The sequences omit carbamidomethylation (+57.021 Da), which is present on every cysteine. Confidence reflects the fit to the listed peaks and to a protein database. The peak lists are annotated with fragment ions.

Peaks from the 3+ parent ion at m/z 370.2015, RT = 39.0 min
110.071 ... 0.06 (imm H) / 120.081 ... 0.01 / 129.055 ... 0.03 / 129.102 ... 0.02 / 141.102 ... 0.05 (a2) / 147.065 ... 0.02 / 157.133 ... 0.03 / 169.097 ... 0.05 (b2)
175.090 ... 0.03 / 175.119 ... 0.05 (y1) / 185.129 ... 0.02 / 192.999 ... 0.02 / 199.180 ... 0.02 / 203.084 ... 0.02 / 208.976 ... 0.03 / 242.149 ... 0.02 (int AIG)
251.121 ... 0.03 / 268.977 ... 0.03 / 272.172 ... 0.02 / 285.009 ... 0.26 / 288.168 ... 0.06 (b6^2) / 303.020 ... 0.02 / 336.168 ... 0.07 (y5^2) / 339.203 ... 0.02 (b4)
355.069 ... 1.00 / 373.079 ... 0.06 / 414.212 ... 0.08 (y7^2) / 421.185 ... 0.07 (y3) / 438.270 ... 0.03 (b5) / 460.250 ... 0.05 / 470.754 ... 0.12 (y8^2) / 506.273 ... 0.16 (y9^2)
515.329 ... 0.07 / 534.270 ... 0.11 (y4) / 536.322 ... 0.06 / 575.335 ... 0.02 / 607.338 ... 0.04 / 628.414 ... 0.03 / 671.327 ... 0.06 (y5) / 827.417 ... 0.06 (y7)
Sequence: PAIGVHLMDR
ID confidence: high, 99%
Runners-up: none
Elemental formula: C48H81N15O13S | Monoisotopic mass: 1107.5859 Da | Error: -2.9 ppm | Explained intensity: 36% | Bonds covered: 8 of 9 | Species: Homo sapiens | Order not fixed by the main ion series: M8-D9

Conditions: Organism of origin: Homo sapiens. How were the ions fragmented? By HCD.